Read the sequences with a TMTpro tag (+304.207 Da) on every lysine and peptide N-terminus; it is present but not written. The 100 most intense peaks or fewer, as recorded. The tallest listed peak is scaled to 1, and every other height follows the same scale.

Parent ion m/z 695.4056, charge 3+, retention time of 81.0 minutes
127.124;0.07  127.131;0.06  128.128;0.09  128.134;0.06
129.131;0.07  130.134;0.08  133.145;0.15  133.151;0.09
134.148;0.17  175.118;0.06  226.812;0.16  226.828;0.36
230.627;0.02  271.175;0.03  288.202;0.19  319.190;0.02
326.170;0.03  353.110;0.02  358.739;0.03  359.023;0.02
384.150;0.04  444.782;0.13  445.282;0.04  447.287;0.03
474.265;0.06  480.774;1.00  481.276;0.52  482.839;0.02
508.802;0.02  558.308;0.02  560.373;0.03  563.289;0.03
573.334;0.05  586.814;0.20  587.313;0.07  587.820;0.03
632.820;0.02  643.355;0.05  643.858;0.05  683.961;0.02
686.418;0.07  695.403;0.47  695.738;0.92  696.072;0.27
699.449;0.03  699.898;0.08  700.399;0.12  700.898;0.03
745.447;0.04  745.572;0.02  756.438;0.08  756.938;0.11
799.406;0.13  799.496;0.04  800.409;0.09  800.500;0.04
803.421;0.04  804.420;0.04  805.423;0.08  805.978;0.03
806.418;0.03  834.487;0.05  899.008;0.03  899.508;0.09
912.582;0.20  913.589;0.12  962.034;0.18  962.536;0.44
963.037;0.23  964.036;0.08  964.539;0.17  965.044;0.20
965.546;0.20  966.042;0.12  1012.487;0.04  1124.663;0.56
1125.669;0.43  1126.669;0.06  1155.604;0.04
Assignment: AALREDPDILLVGELR (prob. 99%)
Mods: only the fixed ones
Molecular formula: C86[13C]7H159N23[15N]2O28
Intensity explained: 69%
Backbone bonds with an ion: 12 of 15
Protein's organism: Bdellovibrio bacteriovorus
Stretches of unproven order: A1-A2, E5-D6, P7-D8
Ions assigned: tag reporter 127.124 | tag reporter 127.131 | tag reporter 128.128 | tag reporter 128.134 | tag reporter 129.131 | tag reporter 130.134 | tag reporter 133.145 | tag reporter 133.151 | tag reporter 134.148 | y(1) 175.118 | y(2)-17 271.175 | y(2) 288.202 | int(PDI) 326.170 | b(4)^2 358.739 | b(2) 447.287 | y(4) 474.265 | b(6)^2 480.774 | b(6)^2 M+1 481.276 | b(3) 560.373 | y(5) 573.334 | b(8)^2 586.814 | b(8)^2 M+1 587.313 | b(8)^2 M+2 587.820 | b(9)^2 643.355 | b(9)^2 M+1 643.858 | y(6) 686.418 | p^3 695.403 | p^3 M+1 695.738 | p^3 M+2 696.072 | b(4)-17 699.449 | b(10)^2 699.898 | b(10)^2 M+1 700.399 | b(10)^2 M+2 700.898 | b(11)^2 756.438 | b(11)^2 M+1 756.938 | y(7) 799.496 | y(7) M+1 800.500 | b(12)^2 805.978 | b(13)^2 834.487 | b(14)^2 899.008 | y(8) 912.582 | y(8) M+1 913.589 | y(10) 1124.663 | y(10) M+1 1125.669 | y(10) M+2 1126.669

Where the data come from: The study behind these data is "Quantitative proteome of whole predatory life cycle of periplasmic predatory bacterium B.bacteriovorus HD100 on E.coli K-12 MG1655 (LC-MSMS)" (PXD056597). Sample species: Bdellovibrio bacteriovorus HD100. Sample details: strain: HD100 and K-12 MG1655; material: cell pellet; genotype: wild type; medium: Ca/HEPES buffer. Digestion enzyme: trypsin. Data were collected on Orbitrap Fusion Lumos.